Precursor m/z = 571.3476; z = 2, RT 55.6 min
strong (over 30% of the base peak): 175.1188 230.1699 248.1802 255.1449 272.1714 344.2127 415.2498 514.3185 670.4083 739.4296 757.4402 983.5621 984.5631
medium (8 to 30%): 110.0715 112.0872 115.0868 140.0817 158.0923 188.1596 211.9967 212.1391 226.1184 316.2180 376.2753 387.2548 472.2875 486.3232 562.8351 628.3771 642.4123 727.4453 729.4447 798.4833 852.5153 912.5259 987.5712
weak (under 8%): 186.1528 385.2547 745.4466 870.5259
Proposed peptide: [TMT6plex]-NAVGVSLPR
Estimated confidence: very strong, 99%
Share of listed intensity explained: 67%
Bonds covered: 7 of 8
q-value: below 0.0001
Protein: Titin (TTN, A0A5F5PKC5)
Location: 19767-19775
Organism: Equus caballus
Residues whose order the peaks leave open: G4-V5
Identified fragments: 230.1699 [tag ion], 255.1449 [y2-NH3], 757.4402 [b6], 272.1714 [y2], 670.4083 [b5], 344.2127 [b1], 415.2498 [b2], 175.1188 [y1], 514.3185 [b3], 739.4296 [b6-H2O], 628.3771 [y6], 158.0923 [y1-NH3], 798.4833 [y8], 387.2548 [a2], 112.0872 [R-NH3 immonium], 316.2180 [a1], 727.4453 [y7], 642.4123 [a5], 852.5153 [b7-H2O], 562.8351 [precursor-NH3^2], 472.2875 [y4], 729.4447 [a6], 486.3232 [a3], 870.5259 [b7], 385.2547 [y3]

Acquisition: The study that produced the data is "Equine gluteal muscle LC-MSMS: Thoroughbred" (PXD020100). This sample is of Equus caballus origin. The study asks which muscle proteins and pathways underlie susceptibility to recurrent exertional rhabdomyolysis in Thoroughbred racehorses. Gluteus medius biopsies from race-trained mares taken after exercise were compared between healthy controls and RER-susceptible horses (between episodes) by TMT-labelled quantitative proteomics; dantrolene-treated susceptible horses were studied by RNA-seq. The single deposited run is a merged TMT11 multiplex containing all samples. Experimental condition: strain: Thoroughbred; material: gluteus medius muscle; mixed groups: 5 RER-susceptible and 5 control horses in one TMT11 multiplex. Protein cleavage by trypsin. Instrument used: Q Exactive HF.